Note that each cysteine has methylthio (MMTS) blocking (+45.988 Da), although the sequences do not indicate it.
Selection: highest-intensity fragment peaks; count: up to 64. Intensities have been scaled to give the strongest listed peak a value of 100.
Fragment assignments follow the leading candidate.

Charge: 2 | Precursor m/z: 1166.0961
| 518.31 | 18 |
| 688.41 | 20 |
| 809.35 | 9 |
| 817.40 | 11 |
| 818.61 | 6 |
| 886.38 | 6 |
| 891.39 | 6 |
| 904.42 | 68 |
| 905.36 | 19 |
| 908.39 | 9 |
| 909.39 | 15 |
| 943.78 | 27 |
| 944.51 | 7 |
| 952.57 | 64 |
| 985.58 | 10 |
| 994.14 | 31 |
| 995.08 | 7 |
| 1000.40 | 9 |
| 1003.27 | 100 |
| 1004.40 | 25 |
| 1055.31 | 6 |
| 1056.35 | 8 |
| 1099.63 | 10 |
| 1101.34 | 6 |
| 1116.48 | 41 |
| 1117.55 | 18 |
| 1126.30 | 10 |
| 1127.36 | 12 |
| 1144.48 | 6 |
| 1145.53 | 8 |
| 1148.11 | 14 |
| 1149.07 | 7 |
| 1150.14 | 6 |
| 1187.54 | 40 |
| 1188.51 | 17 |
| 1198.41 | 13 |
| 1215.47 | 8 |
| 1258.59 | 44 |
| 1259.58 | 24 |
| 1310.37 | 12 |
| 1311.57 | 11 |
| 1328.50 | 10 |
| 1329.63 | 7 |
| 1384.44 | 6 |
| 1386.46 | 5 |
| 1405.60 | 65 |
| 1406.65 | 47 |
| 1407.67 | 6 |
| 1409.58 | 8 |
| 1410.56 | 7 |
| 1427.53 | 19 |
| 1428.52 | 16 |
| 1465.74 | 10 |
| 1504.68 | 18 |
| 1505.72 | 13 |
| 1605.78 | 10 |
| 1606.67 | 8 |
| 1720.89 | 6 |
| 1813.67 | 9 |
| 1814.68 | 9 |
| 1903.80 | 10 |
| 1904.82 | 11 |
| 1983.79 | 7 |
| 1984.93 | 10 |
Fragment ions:
1003.27,y10 or y20^2
904.42,y9
1405.60,y14
952.57,y19^2
1406.65,y14 iso1
1258.59,y13
1116.48,y11
1187.54,y12
994.14,y20-H2O^2
1259.58,y13 iso1
688.41,y7
905.36,y9 iso1
1427.53,b13
518.31,y5
1504.68,y15
1117.55,y11 iso1
1188.51,y12 iso1
1428.52,b13 iso1
909.39,b8-NH3
1198.41,b11-NH3
1505.72,y15 iso1
1127.36,b10-NH3
1310.37,b12-H2O
817.40,y8
1904.82,y19 iso1
1328.50,b12
1605.78,y16
1099.63,y11-NH3
1126.30,b10-H2O
1984.93,b19 iso1
1903.80,y19
1814.68,b17 iso1
1813.67,b17
809.35,b7-H2O
908.39,b8-H2O
1606.67,y16 iso1
1409.58,b13-H2O
1215.47,b11
1056.35,b9-NH3
1983.79,b19
1329.63,b12 iso1
886.38,y9-H2O
1055.31,b9-H2O
1144.48,b10
Matches:
1) YYTPSNTVFAAIVSEGIGLNSK - very high, 99%
Mods: none; Molecular formula: C106H163N25O34; Residues whose order the peaks leave open: Y1-T3, P4-N6, G16-I17, G18-L19, N20-K22

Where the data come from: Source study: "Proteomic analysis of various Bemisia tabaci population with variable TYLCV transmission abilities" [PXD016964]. Sample species: Bemisia tabaci. The digestion used trypsin. Instrument of acquisition: LTQ Orbitrap Velos. MS2 resolution: low (0.5 m/z tolerance).